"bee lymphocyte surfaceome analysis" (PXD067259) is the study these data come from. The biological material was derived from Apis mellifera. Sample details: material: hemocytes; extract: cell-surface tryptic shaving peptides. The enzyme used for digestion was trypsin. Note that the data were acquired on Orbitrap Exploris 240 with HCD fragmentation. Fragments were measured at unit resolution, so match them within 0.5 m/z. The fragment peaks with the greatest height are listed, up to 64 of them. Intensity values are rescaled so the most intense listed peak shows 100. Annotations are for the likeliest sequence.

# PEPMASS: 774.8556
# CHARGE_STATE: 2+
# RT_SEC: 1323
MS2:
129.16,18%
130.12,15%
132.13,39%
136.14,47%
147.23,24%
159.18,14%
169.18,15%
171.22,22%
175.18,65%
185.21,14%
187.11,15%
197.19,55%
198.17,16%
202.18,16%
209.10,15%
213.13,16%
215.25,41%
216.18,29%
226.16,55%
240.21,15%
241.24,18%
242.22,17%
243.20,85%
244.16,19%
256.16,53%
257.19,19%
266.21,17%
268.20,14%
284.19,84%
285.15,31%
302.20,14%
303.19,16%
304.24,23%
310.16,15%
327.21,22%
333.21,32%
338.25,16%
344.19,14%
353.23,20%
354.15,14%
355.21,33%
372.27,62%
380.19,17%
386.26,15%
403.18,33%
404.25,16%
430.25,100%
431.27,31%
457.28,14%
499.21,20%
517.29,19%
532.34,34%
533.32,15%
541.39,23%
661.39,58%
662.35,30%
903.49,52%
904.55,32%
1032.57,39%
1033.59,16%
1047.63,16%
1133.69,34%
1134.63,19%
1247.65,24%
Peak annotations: {"284.19": "b(3)-H2O", "175.18": "y(1)", "661.39": "y(5)", "197.19": "b(2)-H2O", "903.49": "y(7)", "215.25": "b(2)", "1032.57": "y(8)", "1133.69": "y(9)", "532.34": "y(4)", "403.18": "y(3)", "904.55": "y(7)+i", "662.35": "y(5)+i", "1247.65": "y(10)", "304.24": "y(2)", "499.21": "b(5)-H2O", "1134.63": "y(9)+i", "517.29": "b(5)", "1033.59": "y(8)+i", "187.11": "a(2)", "533.32": "y(4)+i", "386.26": "y(3)-NH3", "302.20": "b(3)"}
What it could be:
1. (+42.01)-ATSNTEEIEEVER | 0.99
Mass error: +1.0 ppm; Bonds covered: 10 of 12; Taxon: Apis mellifera; Order not fixed by the main ion series: A1-T2, E7-I8